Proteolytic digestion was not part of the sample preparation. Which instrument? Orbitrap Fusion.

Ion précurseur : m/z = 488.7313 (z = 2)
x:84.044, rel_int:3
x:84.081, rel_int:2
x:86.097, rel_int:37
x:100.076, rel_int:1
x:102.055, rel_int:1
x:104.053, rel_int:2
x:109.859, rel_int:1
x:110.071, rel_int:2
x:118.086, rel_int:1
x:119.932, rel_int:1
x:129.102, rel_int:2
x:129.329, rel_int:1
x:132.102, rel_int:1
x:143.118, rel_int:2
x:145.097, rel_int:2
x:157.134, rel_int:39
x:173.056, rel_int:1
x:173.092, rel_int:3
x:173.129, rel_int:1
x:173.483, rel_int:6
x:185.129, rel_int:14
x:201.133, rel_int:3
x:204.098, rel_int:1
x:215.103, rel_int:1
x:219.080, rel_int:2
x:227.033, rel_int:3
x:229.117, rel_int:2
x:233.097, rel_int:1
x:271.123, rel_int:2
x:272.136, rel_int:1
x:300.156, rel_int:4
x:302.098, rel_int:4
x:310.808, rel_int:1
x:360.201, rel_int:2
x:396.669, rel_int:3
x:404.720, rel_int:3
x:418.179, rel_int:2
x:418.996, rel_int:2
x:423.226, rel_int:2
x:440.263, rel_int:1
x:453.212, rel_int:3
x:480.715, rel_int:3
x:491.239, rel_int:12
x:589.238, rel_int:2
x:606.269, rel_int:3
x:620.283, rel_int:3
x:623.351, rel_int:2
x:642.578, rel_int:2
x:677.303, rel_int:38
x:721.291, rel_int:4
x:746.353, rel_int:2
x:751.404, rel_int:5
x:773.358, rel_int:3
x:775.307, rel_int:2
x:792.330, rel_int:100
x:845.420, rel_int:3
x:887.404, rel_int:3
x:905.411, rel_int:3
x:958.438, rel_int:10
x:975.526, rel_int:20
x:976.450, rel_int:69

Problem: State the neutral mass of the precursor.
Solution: A neutral mass of 975.448 Da follows from (m/z − 1.00728) × 2.

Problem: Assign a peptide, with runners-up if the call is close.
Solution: ALDGEMRNA
Reliability: 99%

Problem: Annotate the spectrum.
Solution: 84.044: imm E-H2O, 86.097: imm L/I, 102.055: imm E, 104.053: imm M, 157.134: a2, 173.056: internal DG, 185.129: b2, 204.098: y2, 229.117: internal LD, 300.156: b3, 302.098: internal DGE, 360.201: y3, 396.669: y7++, 453.212: y8++, 491.239: y4, 620.283: y5, 677.303: y6, 773.358: b7, 775.307: y7-NH3, 792.330: y7, 887.404: b8, 905.411: y8, 976.450: precursor

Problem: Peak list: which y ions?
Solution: y2, y3, y4, y5, y6, y7 and y8.

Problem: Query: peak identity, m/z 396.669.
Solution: Assignment for m/z 396.669: y7++, i.e. the last 7 residues (DGEMRNA), charge 2+.

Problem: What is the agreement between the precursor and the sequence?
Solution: By calculation the m/z is 488.7295, which means an error of +3.8 ppm.

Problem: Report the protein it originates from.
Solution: Squalene synthase (FDFT1, P37268), residues 60 to 68.